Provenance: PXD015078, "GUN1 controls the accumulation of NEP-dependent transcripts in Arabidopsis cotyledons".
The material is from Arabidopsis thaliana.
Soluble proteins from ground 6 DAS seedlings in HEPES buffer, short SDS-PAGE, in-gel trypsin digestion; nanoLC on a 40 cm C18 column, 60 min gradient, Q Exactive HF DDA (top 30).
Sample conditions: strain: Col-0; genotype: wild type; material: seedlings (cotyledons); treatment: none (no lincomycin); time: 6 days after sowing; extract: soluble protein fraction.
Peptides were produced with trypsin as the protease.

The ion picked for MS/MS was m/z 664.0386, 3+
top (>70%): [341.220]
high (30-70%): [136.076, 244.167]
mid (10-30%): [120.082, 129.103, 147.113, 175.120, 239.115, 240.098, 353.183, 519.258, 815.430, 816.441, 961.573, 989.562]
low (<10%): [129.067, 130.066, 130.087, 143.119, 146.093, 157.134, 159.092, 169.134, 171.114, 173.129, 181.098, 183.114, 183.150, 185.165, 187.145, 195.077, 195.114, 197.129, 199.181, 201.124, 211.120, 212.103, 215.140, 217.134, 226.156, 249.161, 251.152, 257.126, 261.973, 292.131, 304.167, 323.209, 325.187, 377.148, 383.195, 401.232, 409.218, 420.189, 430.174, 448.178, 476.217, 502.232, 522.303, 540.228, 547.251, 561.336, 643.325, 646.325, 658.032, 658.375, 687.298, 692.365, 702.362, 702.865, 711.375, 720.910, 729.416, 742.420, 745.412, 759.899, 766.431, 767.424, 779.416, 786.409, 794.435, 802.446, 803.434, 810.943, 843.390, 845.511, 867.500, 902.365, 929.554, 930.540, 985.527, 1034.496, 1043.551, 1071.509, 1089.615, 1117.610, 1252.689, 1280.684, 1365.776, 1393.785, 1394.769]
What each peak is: 147.113 (y1), 244.167 (y2), 341.220 (y3), 171.114 (y3^2), 929.554 (y9), 729.416 (y13^2), 810.943 (y14^2), 867.500 (y15^2), 257.126 (b2), 129.103 (y1-H2O), 130.087 (y1-NH3), 226.156 (y2-H2O), 323.209 (y3-H2O), 720.910 (y13-NH3^2), 802.446 (y14-NH3^2), 239.115 (b2-H2O), 240.098 (b2-NH3), 353.183 (b3-NH3), 643.325 (b5-H2O), 1043.551 (b8-H2O), 711.375 (b12-H2O^2), 759.899 (b13-H2O^2), 816.441 (b14-H2O^2), 658.032 (parent-H2O^3), 658.375 (parent-NH3^3), 195.114 (int PP), 292.131 (int YQ), 401.232 (int PFR), 120.082 (imm(F)), 136.076 (imm(Y))
Possible peptides:
* QQLYQPFRPPPSPIPPK - 0.90
Modifications: none; Mass error: +5.2 ppm; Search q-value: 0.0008; Residues whose order the peaks leave open: Q5-R8, P9-I14